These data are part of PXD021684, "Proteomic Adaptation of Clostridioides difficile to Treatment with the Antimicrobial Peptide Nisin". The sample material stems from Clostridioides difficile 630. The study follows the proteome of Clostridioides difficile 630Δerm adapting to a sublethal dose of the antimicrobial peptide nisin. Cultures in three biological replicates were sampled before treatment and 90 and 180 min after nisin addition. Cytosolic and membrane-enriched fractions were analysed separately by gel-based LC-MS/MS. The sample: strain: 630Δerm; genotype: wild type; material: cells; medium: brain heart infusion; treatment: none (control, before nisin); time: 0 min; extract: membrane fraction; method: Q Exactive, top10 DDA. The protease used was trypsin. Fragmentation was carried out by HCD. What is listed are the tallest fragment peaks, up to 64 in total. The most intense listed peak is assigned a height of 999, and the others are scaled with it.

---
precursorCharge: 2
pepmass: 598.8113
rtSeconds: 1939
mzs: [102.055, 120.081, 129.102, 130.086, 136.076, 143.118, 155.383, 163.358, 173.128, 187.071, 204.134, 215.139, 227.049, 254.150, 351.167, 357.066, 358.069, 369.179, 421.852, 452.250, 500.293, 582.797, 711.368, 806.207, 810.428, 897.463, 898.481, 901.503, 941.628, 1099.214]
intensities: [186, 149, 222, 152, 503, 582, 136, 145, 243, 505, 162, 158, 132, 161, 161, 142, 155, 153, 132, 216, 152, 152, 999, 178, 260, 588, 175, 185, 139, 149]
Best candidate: EGISVGTTTFGK
Probability: 99%
Runners-up: nothing close
Elemental formula: C52H85N13O19 | Theoretical neutral mass: 1195.6085 Da | Mass error: -0.4 ppm | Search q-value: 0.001 | Source protein: Carboxy-terminal protease (CD630_34550, Q180V3) | Order not shown by the fragments: E1-G2, G6-T8, T9-F10, G11-K12
Peak labels:
- 102.055: a1
- 120.081: Imm-F
- 129.102: y1-H2O
- 130.086: y1-NH3
- 187.071: b2
- 204.134: y2
- 369.179: b4-H2O
- 452.250: y4
- 711.368: y7
- 810.428: y8
- 897.463: y9